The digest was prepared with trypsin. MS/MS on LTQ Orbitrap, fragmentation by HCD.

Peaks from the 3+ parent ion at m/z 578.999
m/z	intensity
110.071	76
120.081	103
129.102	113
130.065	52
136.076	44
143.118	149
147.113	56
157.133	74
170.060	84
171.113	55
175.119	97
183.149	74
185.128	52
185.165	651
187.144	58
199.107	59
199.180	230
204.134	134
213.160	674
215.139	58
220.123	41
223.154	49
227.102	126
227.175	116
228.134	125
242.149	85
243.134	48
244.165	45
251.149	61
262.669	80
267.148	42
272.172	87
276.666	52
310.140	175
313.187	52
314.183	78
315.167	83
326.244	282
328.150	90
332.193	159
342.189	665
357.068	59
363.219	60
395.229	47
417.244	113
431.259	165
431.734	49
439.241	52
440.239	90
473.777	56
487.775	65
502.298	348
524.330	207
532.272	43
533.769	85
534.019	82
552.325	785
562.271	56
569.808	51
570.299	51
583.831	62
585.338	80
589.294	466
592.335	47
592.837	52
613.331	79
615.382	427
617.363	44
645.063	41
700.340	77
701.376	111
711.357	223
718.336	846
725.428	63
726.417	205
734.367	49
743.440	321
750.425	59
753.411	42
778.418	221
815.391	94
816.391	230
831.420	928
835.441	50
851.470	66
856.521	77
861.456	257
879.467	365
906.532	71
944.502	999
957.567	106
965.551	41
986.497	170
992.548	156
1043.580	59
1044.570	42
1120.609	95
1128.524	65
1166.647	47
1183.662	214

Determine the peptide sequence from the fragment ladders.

The neutral mass of the precursor (m/z 578.999, 3+) is 1733.975 Da.

y series, reading in from the C-terminus, initial value water plus a proton (19.018):
y1 147.113: +128.095 = K
y2 204.134: +57.021 = G
y3 332.193: +128.059 = Q
y4 431.259: +99.066 = V
y5 502.298: +71.039 = A
y6 615.382: +113.084 = L/I
y7 743.440: +128.058 = Q
y8 856.521: +113.081 = L/I
y9 957.567: +101.046 = T
y11 1183.662: +226.095 = perhaps E + P (order unknown)
Mass difference, last y ion to MH+: 551.32 = an open gap

b series from the N-terminal end, starting value H+ (1.007):
b 342.189: +341.182 = an open gap
b 439.241: +97.052 = P
b 552.325: +113.084 = L/I
b 778.418: +226.093 = perhaps E + P (order unknown)
b 879.467: +101.049 = T
b 992.548: +113.081 = L/I
b 1120.609: +128.061 = Q

The steps fix [341.182]PL[226.093]TLQLAVQGK, where a mass stands for residues that they leave open. L is written for L/I.

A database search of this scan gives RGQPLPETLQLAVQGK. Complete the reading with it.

341.182 = RGQ (calculated 341.181)
226.093 = PE (calculated 226.095)
Its calculated mass is 1733.979 Da, and the precursor gives 1733.975.

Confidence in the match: high, 99%
Interpreted peaks:
147.113 y(1)
204.134 y(2)
332.193 y(3)
431.259 y(4)
502.298 y(5)
615.382 y(6)
743.440 y(7)
856.521 y(8)
957.567 y(9)
1183.662 y(11)
592.335 y(11)²⁺
342.189 b(3)
439.241 b(4)
220.123 b(4)²⁺
552.325 b(5)
276.666 b(5)²⁺
778.418 b(7)
879.467 b(8)
440.239 b(8)²⁺
992.548 b(9)
1120.609 b(10)
129.102 y(1)-H2O
314.183 y(3)-H2O
315.167 y(3)-NH3
726.417 y(7)-NH3
1166.647 y(11)-NH3
861.456 b(8)-H2O
487.775 b(9)-H2O²⁺
524.330 a(5)
750.425 a(7)
851.470 a(8)
310.140 int(PET-H2O)
313.187 int(QLA)
328.150 int(PET)
592.837 y(11)²⁺ M+1